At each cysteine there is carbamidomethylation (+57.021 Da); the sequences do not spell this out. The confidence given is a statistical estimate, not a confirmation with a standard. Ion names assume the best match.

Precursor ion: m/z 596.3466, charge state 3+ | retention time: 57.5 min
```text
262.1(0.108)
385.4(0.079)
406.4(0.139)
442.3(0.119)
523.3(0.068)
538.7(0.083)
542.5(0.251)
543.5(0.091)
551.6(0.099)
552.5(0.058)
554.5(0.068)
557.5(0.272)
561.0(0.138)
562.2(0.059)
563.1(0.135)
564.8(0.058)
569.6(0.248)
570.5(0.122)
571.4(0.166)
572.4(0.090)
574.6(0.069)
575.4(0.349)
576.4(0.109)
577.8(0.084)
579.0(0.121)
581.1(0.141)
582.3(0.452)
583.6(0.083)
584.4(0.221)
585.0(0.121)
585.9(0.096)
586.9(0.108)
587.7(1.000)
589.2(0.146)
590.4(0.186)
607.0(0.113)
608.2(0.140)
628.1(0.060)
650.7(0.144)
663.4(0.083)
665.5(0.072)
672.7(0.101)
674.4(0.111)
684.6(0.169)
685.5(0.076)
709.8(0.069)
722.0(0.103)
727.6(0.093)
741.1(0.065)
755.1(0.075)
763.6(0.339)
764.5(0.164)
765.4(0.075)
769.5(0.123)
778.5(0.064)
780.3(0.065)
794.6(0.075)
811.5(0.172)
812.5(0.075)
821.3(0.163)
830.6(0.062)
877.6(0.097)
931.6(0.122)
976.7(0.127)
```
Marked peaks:
262.1  y2
575.4  y5
674.4  y6
811.5  y7
406.4  y7++
794.6  y14++
523.3  b4
877.6  b7
976.7  b8
557.5  b9++
607.0  b10++
650.7  b11++
763.6  b13++
821.3  b14++
590.4  prec-H2O+++
812.5  y7 isotope
Rank 1: [Carbamyl]-RPLILQLVHVSPEDK (good, 85%); else anything else (speculative, 15%)
Elemental formula: C80H135N23O23
Mass error: +4.4 ppm
Bonds covered: 9 of 14
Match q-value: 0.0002
Protein match: Dynamin-1-like protein (Dnm1l, Q8K1M6)
Protein's organism: Mus musculus
Residues whose order the peaks leave open: P2-I4, L5-L7, P12-E13

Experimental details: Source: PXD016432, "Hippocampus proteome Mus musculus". The sample originates from Mus musculus. For digestion, trypsin was used. Note that the data were acquired on Orbitrap Fusion ETD with CID fragmentation. Fragment m/z values are accurate only to about 0.5.